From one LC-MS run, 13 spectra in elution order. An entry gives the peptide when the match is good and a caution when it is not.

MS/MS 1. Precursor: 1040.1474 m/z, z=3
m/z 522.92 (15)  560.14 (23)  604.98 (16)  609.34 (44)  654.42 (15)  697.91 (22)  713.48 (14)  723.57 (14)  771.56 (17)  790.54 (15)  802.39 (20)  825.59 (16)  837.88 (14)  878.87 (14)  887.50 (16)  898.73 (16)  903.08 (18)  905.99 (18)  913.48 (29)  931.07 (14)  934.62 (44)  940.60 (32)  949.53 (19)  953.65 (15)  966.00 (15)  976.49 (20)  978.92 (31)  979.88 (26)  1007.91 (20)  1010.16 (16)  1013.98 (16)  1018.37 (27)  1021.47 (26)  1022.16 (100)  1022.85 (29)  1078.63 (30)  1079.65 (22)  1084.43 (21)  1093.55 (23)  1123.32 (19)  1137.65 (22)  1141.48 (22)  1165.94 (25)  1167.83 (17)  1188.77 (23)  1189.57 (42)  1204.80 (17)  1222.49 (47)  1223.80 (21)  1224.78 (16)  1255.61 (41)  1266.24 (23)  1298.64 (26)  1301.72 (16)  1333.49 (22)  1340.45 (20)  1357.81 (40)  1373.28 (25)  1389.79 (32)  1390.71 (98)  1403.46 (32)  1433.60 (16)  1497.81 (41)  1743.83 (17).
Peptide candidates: {"SPQKPAPPADQASTSSASTSGSGSGSSSM[Oxidation]QPPK": 0.90}
Formula: C125H204N38O53S
Precursor mass error: +1.5 ppm
Intensity explained: 29%
From protein: Polycomb protein Su(z)12 (Su(z)12, Q9NJG9)
Position in protein: 687-719
Order not fixed by the main ion series: S1-P2, K4-A6, P7-A9, D10-A12, S13-A17, S18-S20, G21-S22, G23-S24, G25-S26, S27-Q30, P31-K33
Fragment assignments: 790.54 -> y7; 934.62 -> y9; 1078.63 -> y11; 1222.49 -> y13; 1497.81 -> y16; 966.00 -> y21^2; 1123.32 -> y24^2; 1255.61 -> y27^2; 1403.46 -> y30^2; 978.92 -> y31^3; 609.34 -> b6; 1188.77 -> b12; 1389.79 -> b30^2; 1021.47 -> y10 or b22^2; 1079.65 -> y11 13C

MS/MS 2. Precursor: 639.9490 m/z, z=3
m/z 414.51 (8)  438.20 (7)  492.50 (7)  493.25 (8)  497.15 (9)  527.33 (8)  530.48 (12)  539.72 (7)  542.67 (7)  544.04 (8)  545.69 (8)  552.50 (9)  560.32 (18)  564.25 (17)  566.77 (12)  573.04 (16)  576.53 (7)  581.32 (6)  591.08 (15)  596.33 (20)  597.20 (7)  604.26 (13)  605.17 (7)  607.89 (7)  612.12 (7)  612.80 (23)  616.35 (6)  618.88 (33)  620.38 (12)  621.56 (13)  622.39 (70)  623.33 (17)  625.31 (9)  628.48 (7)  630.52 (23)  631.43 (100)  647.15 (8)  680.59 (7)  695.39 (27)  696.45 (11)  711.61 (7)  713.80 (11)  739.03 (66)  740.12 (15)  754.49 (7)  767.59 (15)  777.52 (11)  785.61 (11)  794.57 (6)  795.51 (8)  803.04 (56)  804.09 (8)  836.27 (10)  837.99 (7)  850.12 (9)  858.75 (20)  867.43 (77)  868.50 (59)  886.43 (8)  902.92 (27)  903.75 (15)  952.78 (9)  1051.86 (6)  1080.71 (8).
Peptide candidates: {"LAEQSERYDDM[Oxidation]AQAM[Oxidation]K": 0.99}
Formula: C77H124N22O31S2
Precursor mass error: +0.4 ppm
Intensity explained: 29%
From protein: 14-3-3 protein zeta (14-3-3zeta, P29310)
Position in protein: 15-30
Order not fixed by the main ion series: E6-D10, A14-M15
Fragment assignments: 493.25 -> y4; 564.25 -> y5; 695.39 -> y11^2; 739.03 -> y12^2; 803.04 -> y13^2; 867.43 -> y14^2; 902.92 -> y15^2; 604.26 -> b10^2; 777.52 -> b13^2; 886.43 -> b15^2

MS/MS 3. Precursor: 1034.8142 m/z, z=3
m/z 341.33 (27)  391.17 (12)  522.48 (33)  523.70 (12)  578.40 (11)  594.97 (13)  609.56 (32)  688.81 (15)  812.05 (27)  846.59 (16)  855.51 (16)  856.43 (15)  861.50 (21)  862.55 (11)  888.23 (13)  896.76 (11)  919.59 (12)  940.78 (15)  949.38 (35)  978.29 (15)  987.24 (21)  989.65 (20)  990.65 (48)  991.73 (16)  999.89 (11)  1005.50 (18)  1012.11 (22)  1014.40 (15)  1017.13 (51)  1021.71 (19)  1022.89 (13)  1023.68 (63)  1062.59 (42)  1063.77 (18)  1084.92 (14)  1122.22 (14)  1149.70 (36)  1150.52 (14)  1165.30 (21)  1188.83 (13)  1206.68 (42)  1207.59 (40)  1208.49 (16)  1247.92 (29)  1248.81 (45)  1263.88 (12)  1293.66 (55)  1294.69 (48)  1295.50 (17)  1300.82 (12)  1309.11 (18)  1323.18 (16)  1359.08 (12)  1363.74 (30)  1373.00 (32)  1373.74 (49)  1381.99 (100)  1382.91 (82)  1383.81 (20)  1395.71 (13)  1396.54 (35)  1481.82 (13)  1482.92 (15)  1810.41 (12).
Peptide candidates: {"SPQKPAPPADQASTSSASTSGSGSGSSSMQPPK": 0.99}
Formula: C125H204N38O52S
Precursor mass error: +0.0 ppm
Intensity explained: 42%
From protein: Polycomb protein Su(z)12 (Su(z)12, Q9NJG9)
Position in protein: 687-719
Order not fixed by the main ion series: S1-Q3, K4-A6, P7-D10, Q11-A12, S13-A17, S18-T19, S24-G25, S27-Q30, P31-K33
Fragment assignments: 341.33 -> y3; 861.50 -> y8; 1005.50 -> y10; 1062.59 -> y11; 1149.70 -> y12; 1206.68 -> y13; 1293.66 -> y14; 1481.82 -> y16; 1247.92 -> y27^2; 1395.71 -> y30^2; 609.56 -> b6; 989.65 -> b10; 1188.83 -> b12; 594.97 -> b12^2; 949.38 -> b20^2; 1165.30 -> b26^2; 1381.99 -> b30^2; 896.76 -> b19-18^2; 1012.11 -> b22-18^2; 862.55 -> y8 13C; 1063.77 -> y11 13C; 1207.59 -> y13 13C; 1294.69 -> y14 13C

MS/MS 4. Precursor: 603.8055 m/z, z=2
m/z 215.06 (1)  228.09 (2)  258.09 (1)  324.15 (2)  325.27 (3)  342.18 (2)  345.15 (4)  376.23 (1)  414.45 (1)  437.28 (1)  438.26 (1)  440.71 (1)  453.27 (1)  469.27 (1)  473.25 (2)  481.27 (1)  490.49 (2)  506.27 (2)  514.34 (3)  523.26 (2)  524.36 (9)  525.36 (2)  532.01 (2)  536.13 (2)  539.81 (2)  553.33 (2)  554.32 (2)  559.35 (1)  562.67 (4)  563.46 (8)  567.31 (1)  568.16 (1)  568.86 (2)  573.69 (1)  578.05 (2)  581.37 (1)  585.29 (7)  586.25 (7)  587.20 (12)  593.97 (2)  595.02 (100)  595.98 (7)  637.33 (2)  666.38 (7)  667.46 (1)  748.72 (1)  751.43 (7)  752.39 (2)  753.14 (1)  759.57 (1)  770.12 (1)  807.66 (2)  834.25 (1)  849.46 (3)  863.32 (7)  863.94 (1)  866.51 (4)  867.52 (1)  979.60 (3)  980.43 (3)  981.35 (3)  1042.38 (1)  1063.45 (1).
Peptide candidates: unknown

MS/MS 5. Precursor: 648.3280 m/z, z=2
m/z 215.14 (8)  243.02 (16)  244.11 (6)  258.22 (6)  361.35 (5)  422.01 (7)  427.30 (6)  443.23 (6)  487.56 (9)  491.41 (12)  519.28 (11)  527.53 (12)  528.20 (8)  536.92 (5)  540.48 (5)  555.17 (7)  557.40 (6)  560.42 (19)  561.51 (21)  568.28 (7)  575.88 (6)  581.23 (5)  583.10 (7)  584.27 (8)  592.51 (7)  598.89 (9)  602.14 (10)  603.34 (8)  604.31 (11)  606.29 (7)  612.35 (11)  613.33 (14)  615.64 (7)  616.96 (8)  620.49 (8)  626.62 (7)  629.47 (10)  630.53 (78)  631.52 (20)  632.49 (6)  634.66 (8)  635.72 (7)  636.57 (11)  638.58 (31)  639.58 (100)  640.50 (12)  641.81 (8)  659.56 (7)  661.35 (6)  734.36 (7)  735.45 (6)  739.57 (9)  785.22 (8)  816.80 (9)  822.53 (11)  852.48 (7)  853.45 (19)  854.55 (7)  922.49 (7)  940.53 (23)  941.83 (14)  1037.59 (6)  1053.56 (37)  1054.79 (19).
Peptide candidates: {"IELSNTFSQEK": 0.99}
Formula: C56H90N14O21
Precursor mass error: +0.7 ppm
Intensity explained: 38%
From protein: Polycomb protein esc (esc, Q24338)
Position in protein: 254-264
Order not fixed by the main ion series: I1-E2, S8-K11
Fragment assignments: 491.41 -> y4; 638.58 -> y5; 739.57 -> y6; 853.45 -> y7; 427.30 -> y7^2; 940.53 -> y8; 1053.56 -> y9; 527.53 -> y9^2; 243.02 -> b2; 443.23 -> b4; 557.40 -> b5; 258.22 -> y2-18; 922.49 -> y8-18; 215.14 -> a2; 639.58 -> precursor-18^2; 854.55 -> y7 13C

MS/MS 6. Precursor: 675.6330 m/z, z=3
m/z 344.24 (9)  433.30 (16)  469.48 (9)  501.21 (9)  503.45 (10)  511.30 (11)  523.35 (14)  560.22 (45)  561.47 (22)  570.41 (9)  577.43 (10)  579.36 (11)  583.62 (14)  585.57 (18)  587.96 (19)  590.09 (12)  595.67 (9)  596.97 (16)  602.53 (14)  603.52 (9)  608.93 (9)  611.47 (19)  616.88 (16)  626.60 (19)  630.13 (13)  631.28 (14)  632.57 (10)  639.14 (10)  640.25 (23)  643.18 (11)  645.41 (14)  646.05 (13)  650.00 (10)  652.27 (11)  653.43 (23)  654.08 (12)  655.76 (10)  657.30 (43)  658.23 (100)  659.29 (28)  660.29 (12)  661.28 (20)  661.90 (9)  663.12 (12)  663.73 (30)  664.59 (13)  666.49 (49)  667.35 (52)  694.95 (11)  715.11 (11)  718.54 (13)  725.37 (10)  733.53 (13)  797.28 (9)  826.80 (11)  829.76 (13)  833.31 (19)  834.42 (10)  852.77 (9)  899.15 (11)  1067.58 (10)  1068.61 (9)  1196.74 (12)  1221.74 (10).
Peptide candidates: {"VDRSDNAAESFDDAVEER": 0.90}
Formula: C81H125N25O36
Precursor mass error: +2.6 ppm
Intensity explained: 9%
From protein: Chromatin assembly factor 1 p55 subunit (Caf1-55, Q24572)
Position in protein: 2-19
Order not fixed by the main ion series: V1-N6, A7-E9, D12-V15, E16-R18
Fragment assignments: 433.30 -> y3; 833.31 -> y7; 1067.58 -> y9; 344.24 -> b6^2; 523.35 -> b10^2; 596.97 -> b11^2; 834.42 -> y7 13C

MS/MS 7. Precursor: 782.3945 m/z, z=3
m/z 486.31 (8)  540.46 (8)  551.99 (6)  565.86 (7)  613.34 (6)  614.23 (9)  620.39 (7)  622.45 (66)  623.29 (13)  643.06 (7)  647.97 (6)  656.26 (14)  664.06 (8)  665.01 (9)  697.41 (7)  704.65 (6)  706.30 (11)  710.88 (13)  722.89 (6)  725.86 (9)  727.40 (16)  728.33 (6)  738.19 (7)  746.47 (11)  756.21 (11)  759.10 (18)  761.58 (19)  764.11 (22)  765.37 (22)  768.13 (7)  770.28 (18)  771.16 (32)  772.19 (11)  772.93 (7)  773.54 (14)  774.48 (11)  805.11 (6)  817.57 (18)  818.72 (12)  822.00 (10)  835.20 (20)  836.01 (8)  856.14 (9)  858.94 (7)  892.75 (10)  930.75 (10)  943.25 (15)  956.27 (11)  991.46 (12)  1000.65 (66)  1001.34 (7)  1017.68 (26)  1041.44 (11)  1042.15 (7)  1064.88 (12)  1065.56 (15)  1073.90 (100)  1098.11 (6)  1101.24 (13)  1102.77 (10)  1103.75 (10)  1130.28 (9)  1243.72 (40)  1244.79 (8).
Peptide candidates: {"AQM[Oxidation]DTNSKPLPESLNTNELVK": 0.90}
Formula: C98H165N27O37S
Precursor mass error: +1.5 ppm
Intensity explained: 41%
From protein: Jumonji, AT rich interactive domain protein 2 (Jarid2, Q9VT00)
Position in protein: 1622-1642
Order not fixed by the main ion series: M3-N6, S7-K8, P9-L10, P11-E12, T16-K21
Fragment assignments: 817.57 -> y7; 930.75 -> y8; 1017.68 -> y9; 1243.72 -> y11; 622.45 -> y11^2; 727.40 -> y13^2; 835.20 -> y15^2; 1073.90 -> y19^2; 759.10 -> y20^3; 1102.77 -> b10; 551.99 -> b10^2; 665.01 -> b12^2; 765.37 -> b14^2; 822.00 -> b15^2; 818.72 -> y7 13C; 1244.79 -> y11 13C

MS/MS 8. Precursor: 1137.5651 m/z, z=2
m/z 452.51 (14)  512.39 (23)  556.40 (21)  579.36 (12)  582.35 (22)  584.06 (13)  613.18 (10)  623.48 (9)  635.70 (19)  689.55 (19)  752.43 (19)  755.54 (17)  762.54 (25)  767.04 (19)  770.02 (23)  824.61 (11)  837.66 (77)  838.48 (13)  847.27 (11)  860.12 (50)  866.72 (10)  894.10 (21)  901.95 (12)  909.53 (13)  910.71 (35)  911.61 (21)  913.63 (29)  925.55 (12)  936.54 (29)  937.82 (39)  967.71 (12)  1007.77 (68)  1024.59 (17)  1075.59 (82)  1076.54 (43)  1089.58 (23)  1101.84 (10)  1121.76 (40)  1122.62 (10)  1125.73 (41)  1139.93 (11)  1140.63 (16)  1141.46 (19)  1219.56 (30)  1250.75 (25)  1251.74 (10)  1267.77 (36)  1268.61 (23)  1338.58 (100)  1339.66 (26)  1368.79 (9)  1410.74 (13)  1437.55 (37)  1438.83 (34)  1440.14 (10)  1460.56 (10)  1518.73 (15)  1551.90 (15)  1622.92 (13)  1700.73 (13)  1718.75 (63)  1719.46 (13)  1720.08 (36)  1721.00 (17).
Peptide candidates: {"IIEEAPAIVAQPEVFEDM[Oxidation]EK": 0.90}
Formula: C101H160N22O35S
Precursor mass error: +0.8 ppm
Intensity explained: 37%
Order not fixed by the main ion series: I1-A5, P6-I8, Q11-E13, V14-K20
Fragment assignments: 913.63 -> y7; 1267.77 -> y10; 1338.58 -> y11; 1437.55 -> y12; 1718.75 -> y15; 860.12 -> y15^2; 556.40 -> b5; 837.66 -> b8; 936.54 -> b9; 1007.77 -> b10; 1024.59 -> y18^2 or y8-18; 838.48 -> b8 13C; 1268.61 -> y10 13C; 1339.66 -> y11 13C

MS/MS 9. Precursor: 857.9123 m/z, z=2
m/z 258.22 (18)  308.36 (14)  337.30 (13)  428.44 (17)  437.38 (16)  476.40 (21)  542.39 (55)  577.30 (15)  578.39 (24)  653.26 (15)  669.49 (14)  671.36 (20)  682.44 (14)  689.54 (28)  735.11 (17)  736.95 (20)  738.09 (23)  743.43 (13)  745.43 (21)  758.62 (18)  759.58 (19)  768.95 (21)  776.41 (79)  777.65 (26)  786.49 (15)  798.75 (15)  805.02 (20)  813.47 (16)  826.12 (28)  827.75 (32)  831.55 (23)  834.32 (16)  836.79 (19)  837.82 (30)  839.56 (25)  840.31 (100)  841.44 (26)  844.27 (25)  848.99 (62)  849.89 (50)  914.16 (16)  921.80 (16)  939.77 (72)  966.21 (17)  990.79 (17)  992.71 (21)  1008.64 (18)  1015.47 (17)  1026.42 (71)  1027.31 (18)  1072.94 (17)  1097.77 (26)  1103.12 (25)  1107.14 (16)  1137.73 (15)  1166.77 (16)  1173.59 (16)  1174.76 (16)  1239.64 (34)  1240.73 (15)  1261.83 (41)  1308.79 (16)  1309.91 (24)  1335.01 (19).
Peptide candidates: {"[Gln->pyro-Glu]-QITESFSSFQTSLEK": 0.90}
Formula: C76H115N17O28
Precursor mass error: +0.2 ppm
Intensity explained: 36%
From protein: Acetyl-CoA carboxylase, isoform A (Acc, A1Z784)
Position in protein: 780-794
Order not fixed by the main ion series: Q1-S5, S8-Q10, S12-K15
Fragment assignments: 476.40 -> y4; 577.30 -> y5; 939.77 -> y8; 1026.42 -> y9; 1173.59 -> y10; 542.39 -> b5; 689.54 -> b6; 776.41 -> b7; 1239.64 -> b11; 258.22 -> y2-18; 1008.64 -> y9-18; 308.36 -> b3-18; 437.38 -> b4-18; 671.36 -> b6-18; 1308.79 -> b12-18; 848.99 -> precursor-18^2; 1027.31 -> y9 13C; 1240.73 -> b11 13C

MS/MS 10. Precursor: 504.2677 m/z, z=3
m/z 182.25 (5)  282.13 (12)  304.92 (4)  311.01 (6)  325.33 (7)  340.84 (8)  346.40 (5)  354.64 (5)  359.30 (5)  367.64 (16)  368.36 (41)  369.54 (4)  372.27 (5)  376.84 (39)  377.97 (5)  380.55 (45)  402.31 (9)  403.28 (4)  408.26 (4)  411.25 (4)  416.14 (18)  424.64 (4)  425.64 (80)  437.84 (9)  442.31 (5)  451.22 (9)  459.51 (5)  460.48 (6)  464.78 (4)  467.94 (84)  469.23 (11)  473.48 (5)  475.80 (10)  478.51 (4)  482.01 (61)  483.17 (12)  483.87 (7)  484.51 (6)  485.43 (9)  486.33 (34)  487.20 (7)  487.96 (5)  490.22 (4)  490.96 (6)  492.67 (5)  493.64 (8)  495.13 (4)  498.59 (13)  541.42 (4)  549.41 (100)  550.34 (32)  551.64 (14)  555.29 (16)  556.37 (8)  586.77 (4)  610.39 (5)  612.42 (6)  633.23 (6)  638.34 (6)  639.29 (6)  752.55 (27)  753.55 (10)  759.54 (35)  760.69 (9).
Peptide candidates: {"NRHETNPIFLNR": 0.98}
Formula: C65H103N23O19
Precursor mass error: +0.8 ppm
Intensity explained: 51%
From protein: Polycomb protein Su(z)12 (Su(z)12, Q9NJG9)
Position in protein: 74-85
Order not fixed by the main ion series: N1-H3, E4-T5, L10-R12
Fragment assignments: 402.31 -> y3; 549.41 -> y4; 759.54 -> y6; 380.55 -> y6^2; 408.26 -> b3; 638.34 -> b5; 752.55 -> b6; 376.84 -> b6^2; 425.64 -> b7^2; 482.01 -> b8^2; 555.29 -> b9^2; 498.59 -> precursor-18^3; 550.34 -> y4 13C; 753.55 -> b6 13C; 760.69 -> y6 13C

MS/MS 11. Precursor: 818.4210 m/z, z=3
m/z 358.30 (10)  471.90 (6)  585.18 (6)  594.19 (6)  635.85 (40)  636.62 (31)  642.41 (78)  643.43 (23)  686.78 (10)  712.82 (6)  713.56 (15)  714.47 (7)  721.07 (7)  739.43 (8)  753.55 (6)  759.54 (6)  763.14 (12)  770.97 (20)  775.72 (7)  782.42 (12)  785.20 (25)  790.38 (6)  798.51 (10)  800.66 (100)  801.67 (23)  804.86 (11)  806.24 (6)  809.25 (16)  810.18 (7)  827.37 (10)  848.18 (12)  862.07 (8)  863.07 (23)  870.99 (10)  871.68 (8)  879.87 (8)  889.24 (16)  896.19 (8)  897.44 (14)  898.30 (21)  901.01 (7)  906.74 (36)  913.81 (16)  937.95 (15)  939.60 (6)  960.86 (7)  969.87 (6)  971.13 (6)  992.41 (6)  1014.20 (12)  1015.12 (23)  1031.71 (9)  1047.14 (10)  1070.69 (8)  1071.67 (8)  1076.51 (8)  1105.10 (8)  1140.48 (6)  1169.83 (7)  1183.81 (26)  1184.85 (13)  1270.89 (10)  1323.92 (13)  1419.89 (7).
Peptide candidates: {"FHLTLSNEQLPEMISAPELQR": 0.90}
Formula: C108H173N29O34S
Precursor mass error: -0.4 ppm
Intensity explained: 49%
From protein: Polycomb protein Su(z)12 (Su(z)12, Q9NJG9)
Position in protein: 323-343
Order not fixed by the main ion series: F1-E8, P11-M13, P17-Q20
Fragment assignments: 642.41 -> y5; 713.56 -> y6; 800.66 -> y7; 913.81 -> y8; 1270.89 -> y11; 635.85 -> y11^2; 471.90 -> b8^2; 1070.69 -> b9; 1183.81 -> b10; 770.97 -> b13^2; 870.99 -> b15^2; 906.74 -> b16^2; 1140.48 -> b20^2; 862.07 -> b15-18^2; 1076.51 -> b19^2 or y19-18^2; 643.43 -> y5 13C; 714.47 -> y6 13C; 801.67 -> y7 13C; 1184.85 -> b10 13C

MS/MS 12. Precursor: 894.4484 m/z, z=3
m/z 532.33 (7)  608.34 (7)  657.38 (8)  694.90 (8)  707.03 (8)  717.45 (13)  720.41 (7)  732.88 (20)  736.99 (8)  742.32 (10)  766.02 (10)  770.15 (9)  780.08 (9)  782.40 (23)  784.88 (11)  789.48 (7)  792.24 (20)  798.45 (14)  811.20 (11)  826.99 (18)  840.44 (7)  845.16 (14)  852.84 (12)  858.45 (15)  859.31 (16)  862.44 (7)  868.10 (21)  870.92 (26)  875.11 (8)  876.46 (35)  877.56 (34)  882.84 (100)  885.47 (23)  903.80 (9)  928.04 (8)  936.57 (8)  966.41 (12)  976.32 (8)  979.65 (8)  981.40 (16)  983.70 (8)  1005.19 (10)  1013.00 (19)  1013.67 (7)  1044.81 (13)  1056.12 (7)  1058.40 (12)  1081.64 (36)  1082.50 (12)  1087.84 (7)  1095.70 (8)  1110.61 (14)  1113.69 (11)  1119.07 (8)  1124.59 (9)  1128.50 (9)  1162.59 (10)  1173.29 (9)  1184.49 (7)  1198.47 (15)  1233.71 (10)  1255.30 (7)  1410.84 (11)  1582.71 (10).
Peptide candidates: {"VDATGNVLEDIALTSTPLFSSSSGGSR": 0.90}
Formula: C113H185N31O44
Precursor mass error: +1.6 ppm
Intensity explained: 29%
Order not fixed by the main ion series: V1-V7, E9-T14, S15-T16, P17-F19, S20-R27
Fragment assignments: 1081.64 -> y11; 1013.00 -> y20^2; 657.38 -> b7; 770.15 -> b8; 707.03 -> b14^2; 979.65 -> b19^2; 966.41 -> y10-18; 882.84 -> y18-18^2; 1582.71 -> b16-18; 840.44 -> b17-18^2; 742.32 -> y15^2 or a8; 1198.47 -> b12 or y24^2; 1082.50 -> y11 13C

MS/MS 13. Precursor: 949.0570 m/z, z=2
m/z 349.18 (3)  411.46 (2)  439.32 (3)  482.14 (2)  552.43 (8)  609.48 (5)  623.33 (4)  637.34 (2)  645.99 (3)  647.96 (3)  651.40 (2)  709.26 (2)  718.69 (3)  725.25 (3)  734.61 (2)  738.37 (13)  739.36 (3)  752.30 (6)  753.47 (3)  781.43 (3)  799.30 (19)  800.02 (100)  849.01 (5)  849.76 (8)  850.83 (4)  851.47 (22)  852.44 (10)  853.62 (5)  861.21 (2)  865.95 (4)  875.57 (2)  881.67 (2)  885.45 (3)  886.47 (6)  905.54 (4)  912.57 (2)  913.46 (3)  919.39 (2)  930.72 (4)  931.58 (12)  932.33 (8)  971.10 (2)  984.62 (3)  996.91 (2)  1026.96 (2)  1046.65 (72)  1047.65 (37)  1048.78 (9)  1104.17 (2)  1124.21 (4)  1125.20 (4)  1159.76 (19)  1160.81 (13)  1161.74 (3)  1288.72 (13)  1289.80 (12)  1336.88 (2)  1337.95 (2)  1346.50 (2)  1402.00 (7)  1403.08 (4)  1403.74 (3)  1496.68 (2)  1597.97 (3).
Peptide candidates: {"AEVPVLEIPQFLVITTK": 0.99}
Formula: C90H149N19O25
Precursor mass error: +1.2 ppm
Intensity explained: 52%
From protein: Su(Var)2-HP2, isoform A (Su(var)2-HP2, A1Z9S6)
Position in protein: 2755-2771
Order not fixed by the main ion series: A1-E2, P4-V5, P9-L12, V13-I14, T15-K17
Fragment assignments: 349.18 -> y3; 1046.65 -> y9; 1159.76 -> y10; 1288.72 -> y11; 1402.00 -> y12; 1597.97 -> y14; 799.30 -> y14^2; 849.01 -> y15^2; 609.48 -> b6; 738.37 -> b7; 851.47 -> b8; 1336.88 -> b12; 931.58 -> y8-18; 739.36 -> b7 13C; 852.44 -> b8 13C; 1047.65 -> y9 13C; 1160.81 -> y10 13C; 1289.80 -> y11 13C; 1337.95 -> b12 13C; 1403.08 -> y12 13C

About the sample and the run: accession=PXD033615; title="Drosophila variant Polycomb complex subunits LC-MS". The sample originates from Drosophila melanogaster. Sample conditions: material: embryo nuclear extract; time: 12 to 24 h embryos; treatment: bait Ez and Jarid2 (split-tag); genotype: split-tag transgenic line; method: split-tag affinity purification. Digestion was done with trypsin. Spectra were acquired by CID fragmentation. Fragment tolerance: 0.5 m/z.